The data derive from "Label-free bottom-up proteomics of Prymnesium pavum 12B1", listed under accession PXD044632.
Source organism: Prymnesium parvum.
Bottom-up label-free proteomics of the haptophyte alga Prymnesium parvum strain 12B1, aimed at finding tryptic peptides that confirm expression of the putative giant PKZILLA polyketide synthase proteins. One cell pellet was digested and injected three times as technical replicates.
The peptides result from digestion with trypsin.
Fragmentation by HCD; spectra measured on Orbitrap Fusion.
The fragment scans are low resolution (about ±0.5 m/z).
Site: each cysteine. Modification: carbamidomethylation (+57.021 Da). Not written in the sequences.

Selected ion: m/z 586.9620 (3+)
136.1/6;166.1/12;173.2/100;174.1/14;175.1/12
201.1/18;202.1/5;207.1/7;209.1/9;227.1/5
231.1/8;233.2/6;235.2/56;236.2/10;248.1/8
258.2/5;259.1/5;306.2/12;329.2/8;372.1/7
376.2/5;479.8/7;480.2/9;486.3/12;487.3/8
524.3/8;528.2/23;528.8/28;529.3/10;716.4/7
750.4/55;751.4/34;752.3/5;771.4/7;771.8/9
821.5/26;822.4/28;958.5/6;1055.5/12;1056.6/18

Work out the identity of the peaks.
175.1 (y1 +R), 524.3 (y4 +YVS), 750.4 (y6 +PE), 376.2 (y6++), 821.5 (y7 +A), 958.5 (y8 +H), 479.8 (y8++), 1055.5 (y9 +P), 528.8 (y9++), 201.1 (b2 +SL), 329.2 (b3 +Q), 173.2 (a2), 136.1 (Y immonium), 751.4 (y6 13C)

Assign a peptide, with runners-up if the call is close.
1. SLQFLDPHAPEYVSR, 0.99

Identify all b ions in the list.
b2 and b3.

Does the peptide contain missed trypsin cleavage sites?
No site was missed.

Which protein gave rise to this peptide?
Eukaryotic translation initiation factor 3 subunit C (AB1Y20_020245, A0AB34JWN6), residues 396 to 410.